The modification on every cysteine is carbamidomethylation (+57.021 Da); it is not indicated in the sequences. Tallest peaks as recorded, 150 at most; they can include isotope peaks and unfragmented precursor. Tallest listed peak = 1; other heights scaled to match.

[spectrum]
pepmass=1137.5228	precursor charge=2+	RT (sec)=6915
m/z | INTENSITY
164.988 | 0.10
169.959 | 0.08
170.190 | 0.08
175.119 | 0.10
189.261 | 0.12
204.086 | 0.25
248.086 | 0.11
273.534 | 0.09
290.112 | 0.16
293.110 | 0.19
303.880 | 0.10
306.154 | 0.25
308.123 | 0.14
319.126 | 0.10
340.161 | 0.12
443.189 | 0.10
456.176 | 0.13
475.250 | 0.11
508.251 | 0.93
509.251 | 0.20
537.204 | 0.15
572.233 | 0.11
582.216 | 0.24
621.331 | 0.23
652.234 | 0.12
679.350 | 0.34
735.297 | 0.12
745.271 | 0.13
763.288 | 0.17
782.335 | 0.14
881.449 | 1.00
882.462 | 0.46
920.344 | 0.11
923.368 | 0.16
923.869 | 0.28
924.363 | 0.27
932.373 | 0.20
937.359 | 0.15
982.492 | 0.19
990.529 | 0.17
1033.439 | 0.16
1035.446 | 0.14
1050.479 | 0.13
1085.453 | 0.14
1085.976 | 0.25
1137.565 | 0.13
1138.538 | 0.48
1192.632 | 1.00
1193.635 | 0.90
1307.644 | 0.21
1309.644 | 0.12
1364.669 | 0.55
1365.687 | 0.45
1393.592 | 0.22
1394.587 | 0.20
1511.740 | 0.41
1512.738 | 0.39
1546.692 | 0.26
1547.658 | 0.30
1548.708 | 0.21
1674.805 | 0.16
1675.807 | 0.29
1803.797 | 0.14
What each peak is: 340.161 y3; 508.251 y5; 621.331 y6; 881.449 y8; 982.492 y9; 1192.632 y11; 1307.644 y12; 1364.669 y13; 1511.740 y14; 1674.805 y15; 308.123 b3; 763.288 b6; 1393.592 b12; 290.112 b3-H2O; 582.216 b5-H2O; 745.271 b6-H2O; 735.297 a6; 293.110 YE internal; 306.154 PAH internal; 456.176 YYE internal; 475.250 LTPY internal; 679.350 PYLPAH internal; 509.251 y5 isotope; 1193.635 y11 isotope; 1394.587 b12 isotope; 1512.738 y14 isotope; 1675.807 y15 isotope
Putative peptide: GSYYEYFGDPLTPYLPAHPS (0.99)
Modifications: none
Calculated mass: 2273.0317 Da
Mass error: -0.3 ppm
Bond coverage: 11 of 19
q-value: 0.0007
Specificity: one end was not made by the enzyme
Order not shown by the fragments: G1-Y3, Y4-E5, P10-L11, P13-Y14, P16-A17, H18-S20

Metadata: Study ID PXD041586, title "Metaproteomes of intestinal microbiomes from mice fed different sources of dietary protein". Conditions of this sample: strain: C57BL/6J; material: feces; treatment: 20% casein protein diet. enzyme=trypsin. Instrument: Q Exactive HF (fragmentation by HCD).